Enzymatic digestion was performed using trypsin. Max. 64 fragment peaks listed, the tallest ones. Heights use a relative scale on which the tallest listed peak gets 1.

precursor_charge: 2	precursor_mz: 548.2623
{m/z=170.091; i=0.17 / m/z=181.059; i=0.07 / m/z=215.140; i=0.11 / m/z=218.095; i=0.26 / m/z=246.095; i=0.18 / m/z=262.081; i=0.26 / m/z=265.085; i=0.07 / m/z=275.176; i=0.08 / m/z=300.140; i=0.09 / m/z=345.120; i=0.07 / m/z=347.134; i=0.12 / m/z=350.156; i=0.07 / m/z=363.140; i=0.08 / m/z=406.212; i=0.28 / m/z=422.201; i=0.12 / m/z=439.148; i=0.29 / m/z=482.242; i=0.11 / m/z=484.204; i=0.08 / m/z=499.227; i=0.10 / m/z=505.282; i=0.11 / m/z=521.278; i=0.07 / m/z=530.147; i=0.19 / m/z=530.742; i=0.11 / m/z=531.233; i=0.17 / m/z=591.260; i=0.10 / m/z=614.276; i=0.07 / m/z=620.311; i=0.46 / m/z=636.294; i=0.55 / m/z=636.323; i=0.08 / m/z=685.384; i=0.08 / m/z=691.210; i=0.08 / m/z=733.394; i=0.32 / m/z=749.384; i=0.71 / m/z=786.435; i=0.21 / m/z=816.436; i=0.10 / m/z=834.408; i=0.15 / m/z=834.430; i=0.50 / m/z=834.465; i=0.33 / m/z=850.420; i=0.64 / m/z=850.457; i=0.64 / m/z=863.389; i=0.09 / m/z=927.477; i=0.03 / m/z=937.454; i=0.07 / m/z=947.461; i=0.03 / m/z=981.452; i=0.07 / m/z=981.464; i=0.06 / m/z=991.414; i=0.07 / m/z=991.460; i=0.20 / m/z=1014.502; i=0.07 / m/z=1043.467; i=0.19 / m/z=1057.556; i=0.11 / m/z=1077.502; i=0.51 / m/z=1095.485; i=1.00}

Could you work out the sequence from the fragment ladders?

Precursor record: m/z 548.2623 | charge 2+ | neutral mass 1094.510 Da.

The y series is read from the C-terminus and starts from water plus a proton (19.018):
y2 275.176: +256.158 = possibly K + Q
y3 406.212: +131.036 = M
y4 505.282: +99.070 = V
y5 620.311: +115.029 = D
y6 733.394: +113.083 = L/I
y7 834.430: +101.036 = T
y8 981.464: +147.034 = M(+15.99)
Gap from the last y ion to MH+: 114.05 = N

The b ions, taken from the N-terminus, build up from a proton (1.007):
b2 262.081: +261.074 = possibly C(+57.02) + T, or M(+15.99) + N
b3 363.140: +101.059 = T

Partial sequence: NM[Oxidation]TLDVM<gap 256.158>. L = Leu or Ile.

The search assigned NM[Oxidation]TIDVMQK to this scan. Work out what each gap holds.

256.158 = QK (calculated 256.154)
Calculated mass 1094.510 Da; observed 1094.510 Da.

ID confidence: 0.99
Fragment annotation: 834.430 y(7); 620.311 y(5); 733.394 y(6); 406.212 y(3); 262.081 b(2); 505.282 y(4); 482.242 y(8)-H2O++; 816.436 y(7)-H2O; 275.176 y(2); 363.140 b(3); 345.120 b(3)-H2O; 981.464 y(8)